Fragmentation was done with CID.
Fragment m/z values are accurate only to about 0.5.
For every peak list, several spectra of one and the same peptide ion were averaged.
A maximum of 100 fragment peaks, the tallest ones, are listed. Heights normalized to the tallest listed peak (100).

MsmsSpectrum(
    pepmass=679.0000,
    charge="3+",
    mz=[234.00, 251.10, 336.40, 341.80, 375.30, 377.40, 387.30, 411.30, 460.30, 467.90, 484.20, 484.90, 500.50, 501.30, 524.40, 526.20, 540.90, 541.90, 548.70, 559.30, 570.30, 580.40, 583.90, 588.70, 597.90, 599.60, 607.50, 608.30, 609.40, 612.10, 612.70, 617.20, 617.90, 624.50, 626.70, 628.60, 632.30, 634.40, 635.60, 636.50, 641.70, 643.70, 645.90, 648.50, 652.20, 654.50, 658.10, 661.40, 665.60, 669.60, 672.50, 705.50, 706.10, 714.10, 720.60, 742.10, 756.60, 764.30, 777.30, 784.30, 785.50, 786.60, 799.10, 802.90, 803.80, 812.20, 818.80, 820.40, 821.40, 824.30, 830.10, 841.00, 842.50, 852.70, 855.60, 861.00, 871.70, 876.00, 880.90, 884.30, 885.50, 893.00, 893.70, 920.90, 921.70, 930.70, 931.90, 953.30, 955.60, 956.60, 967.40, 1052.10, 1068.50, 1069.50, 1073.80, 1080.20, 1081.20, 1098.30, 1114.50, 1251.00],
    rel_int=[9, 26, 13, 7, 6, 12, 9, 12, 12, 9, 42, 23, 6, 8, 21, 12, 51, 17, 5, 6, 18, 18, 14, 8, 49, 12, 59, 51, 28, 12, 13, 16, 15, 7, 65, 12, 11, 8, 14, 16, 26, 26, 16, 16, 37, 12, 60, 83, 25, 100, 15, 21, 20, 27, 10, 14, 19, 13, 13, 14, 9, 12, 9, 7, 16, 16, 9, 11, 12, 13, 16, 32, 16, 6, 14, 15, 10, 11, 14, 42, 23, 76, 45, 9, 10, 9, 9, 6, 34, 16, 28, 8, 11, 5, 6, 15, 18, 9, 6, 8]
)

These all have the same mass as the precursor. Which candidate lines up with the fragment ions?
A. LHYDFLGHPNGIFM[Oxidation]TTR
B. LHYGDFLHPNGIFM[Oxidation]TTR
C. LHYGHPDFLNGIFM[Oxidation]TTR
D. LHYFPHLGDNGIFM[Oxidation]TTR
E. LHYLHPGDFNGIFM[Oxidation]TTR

Candidate C, LHYGHPDFLNGIFM[Oxidation]TTR. The counts of b and y ions that match are 17 for A, 18 for B, 24 for C, 17 for D and 18 for E.

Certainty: firm, 99%
Fragment assignments:
* 251.10 = b2+
* 484.20 = b8++
* 524.40 = y4+
* 540.90 = b9++
* 588.70 = b10-H2O++
* 597.90 = b10++
* 626.70 = b11++
* 705.50 = b6+ or y12-H2O++
* 756.60 = b13++
* 784.30 = y6+
* 820.40 = b7+
* 830.10 = b14++
* 893.00 = y15++
* 955.60 = y8+
* 956.60 = y8+ M+1
* 967.40 = b8+
* 1068.50 = y9+
* 1069.50 = y9+ M+1